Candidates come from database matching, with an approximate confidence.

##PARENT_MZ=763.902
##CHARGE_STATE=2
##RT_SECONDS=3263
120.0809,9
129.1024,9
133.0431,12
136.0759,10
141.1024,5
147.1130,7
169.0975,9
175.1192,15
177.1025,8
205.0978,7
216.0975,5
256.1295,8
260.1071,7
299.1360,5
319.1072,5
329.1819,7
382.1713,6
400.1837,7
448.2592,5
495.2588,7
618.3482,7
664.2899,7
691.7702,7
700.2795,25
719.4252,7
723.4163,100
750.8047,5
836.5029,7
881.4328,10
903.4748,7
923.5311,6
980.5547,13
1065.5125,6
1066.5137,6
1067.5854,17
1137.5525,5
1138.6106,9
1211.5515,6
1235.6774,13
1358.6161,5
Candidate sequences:
#1 GFSPASGSIPGPPVTR (secure, 99%)
Modified residues: none; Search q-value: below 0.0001; Protein match: Inter-alpha-trypsin inhibitor heavy chain 3b, tandem duplicate 1 (LOC127372346, A0A8P4KPX1); Residues: 617-632; Organism: Dicentrarchus labrax
Assignments:
ion	m/z
y7	723.4163
y11	1067.5854
y1	175.1192
y10	980.5547
y13	1235.6774
imm. F	120.0809
internal PA	169.0975
a2	177.1025
internal SPA	256.1295
b2	205.0978
y8	836.5029
y13^2+	618.3482
internal PASGS	400.1837
y9	923.5311
internal ASG	216.0975
internal PA-28	141.1024
internal PGPPV	448.2592

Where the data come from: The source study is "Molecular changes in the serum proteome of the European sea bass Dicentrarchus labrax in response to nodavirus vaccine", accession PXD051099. Sample species: Dicentrarchus labrax. Sample conditions: material: blood serum. Proteolysis was carried out with trypsin. The data come from Orbitrap Exploris 480.